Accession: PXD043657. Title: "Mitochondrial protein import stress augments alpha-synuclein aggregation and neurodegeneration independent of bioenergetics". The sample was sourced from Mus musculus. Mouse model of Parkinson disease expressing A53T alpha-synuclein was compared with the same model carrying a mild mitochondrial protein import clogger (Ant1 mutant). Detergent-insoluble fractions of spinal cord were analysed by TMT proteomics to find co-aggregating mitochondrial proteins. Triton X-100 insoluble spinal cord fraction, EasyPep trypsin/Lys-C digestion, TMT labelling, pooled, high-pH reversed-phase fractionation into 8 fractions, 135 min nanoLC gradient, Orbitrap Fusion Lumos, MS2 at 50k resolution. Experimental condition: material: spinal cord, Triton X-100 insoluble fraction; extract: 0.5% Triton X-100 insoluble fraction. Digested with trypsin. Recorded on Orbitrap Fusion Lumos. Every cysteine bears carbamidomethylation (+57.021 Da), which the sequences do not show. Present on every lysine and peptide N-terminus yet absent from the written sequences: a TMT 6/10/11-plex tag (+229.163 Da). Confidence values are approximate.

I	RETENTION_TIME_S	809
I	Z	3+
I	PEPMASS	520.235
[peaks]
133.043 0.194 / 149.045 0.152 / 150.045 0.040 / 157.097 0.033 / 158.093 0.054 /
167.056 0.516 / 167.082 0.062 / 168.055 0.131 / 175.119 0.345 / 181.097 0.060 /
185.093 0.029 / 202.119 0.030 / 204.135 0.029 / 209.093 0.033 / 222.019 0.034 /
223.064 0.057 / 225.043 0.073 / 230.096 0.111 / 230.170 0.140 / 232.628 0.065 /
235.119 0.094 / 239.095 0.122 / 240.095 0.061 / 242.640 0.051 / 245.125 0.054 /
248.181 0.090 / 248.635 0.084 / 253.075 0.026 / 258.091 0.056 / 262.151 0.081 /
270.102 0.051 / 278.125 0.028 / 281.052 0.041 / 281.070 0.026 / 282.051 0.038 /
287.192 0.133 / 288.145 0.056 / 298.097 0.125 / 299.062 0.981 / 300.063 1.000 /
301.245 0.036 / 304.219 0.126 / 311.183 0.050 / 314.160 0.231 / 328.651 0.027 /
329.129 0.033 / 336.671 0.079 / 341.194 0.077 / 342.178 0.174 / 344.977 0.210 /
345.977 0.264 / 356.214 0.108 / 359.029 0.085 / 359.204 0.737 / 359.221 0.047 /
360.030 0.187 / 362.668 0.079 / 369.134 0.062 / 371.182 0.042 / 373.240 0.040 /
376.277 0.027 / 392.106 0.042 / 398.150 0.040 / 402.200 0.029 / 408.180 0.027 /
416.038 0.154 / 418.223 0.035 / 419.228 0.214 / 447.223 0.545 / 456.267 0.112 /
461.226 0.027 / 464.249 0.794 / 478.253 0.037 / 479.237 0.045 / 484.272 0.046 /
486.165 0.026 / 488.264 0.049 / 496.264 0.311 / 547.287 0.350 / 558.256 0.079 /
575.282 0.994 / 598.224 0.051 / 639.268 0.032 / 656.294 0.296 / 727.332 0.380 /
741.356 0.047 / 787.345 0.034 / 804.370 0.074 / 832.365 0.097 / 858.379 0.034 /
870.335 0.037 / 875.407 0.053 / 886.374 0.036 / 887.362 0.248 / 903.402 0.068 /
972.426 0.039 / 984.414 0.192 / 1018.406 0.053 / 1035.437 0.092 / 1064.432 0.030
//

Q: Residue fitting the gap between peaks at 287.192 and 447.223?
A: The residue matching the gap of 160.031 is cysteine (C) with carbamidomethylation, residue mass 160.031.

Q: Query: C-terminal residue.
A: Arginine, written R.

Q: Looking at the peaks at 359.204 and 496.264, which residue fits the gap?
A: The spacing comes out at 137.060. That corresponds to histidine (H), residue mass 137.059.

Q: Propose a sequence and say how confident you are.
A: GCQPCACHPSR
Confidence in the match: 99%

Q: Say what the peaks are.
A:
ion	m/z
immonium C(cam)	133.043
int PS-CO	157.097
y1-NH3	158.093
int PS-H2O	167.082
y1	175.119
int PS	185.093
int PC-CO	230.096
cleaved tag	230.170
int HP	235.119
y2-NH3	245.125
y4++	248.635
int PC	258.091
y2	262.151
int CH-CO	270.102
b1	287.192
int CH	298.097
y5++	328.651
int PCA	329.129
y3-H2O	341.194
y3-NH3	342.178
y3	359.204
int ACH	369.134
int CAC	392.106
a2	419.228
b2	447.223
y4-H2O	478.253
y4-NH3	479.237
y4	496.264
a3	547.287
b3-NH3	558.256
b3	575.282
y5-NH3	639.268
y5	656.294
y6	727.332
a5	804.370
b5	832.365
y7-NH3	870.335
a6	875.407
b6-NH3	886.374
y7	887.362
b6	903.402
y8	984.414

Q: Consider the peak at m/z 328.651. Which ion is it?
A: At m/z 328.651: y5++, corresponding to the last 5 residues (CHPSR), charge 2+.